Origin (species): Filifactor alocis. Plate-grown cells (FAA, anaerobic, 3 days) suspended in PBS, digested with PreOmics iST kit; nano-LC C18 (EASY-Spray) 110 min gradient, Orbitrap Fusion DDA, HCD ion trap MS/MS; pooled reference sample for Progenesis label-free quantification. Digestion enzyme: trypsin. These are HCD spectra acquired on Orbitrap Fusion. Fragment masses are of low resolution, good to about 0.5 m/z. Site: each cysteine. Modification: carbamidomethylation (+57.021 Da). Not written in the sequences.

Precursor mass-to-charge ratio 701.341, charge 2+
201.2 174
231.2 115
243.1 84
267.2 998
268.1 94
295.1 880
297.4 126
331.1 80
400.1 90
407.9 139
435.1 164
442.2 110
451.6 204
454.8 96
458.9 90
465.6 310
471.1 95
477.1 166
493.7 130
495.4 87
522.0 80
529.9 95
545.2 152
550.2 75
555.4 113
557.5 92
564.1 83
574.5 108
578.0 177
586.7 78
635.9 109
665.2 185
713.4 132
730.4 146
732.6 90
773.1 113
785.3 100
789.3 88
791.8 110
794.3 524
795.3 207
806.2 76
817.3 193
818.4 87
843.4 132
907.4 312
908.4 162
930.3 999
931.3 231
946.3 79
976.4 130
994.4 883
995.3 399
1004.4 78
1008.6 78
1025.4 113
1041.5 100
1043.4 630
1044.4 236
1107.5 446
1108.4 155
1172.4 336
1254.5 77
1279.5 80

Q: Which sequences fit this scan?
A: FFISLEDDLM(+15.99)R
Posterior probability: 0.99

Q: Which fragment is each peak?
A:
267.2: a2
295.1: b2
435.1: y3
477.1: b4-H2O
495.4: b4
550.2: y4
665.2: y5
794.3: y6
795.3: y6 iso1
907.4: y7
908.4: y7 iso1
976.4: y8-H2O
994.4: y8
995.3: y8 iso1
1107.5: y9
1108.4: y9 iso1
1254.5: y10

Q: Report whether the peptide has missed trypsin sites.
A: Missed sites: 0.

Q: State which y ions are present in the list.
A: y3, y4, y5, y6, y7, y8, y9 and y10.

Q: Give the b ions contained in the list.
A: b2 and b4.

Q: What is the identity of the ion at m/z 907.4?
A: It is y7 at m/z 907.4: the last 7 residues (LEDDLMR), charge 1+.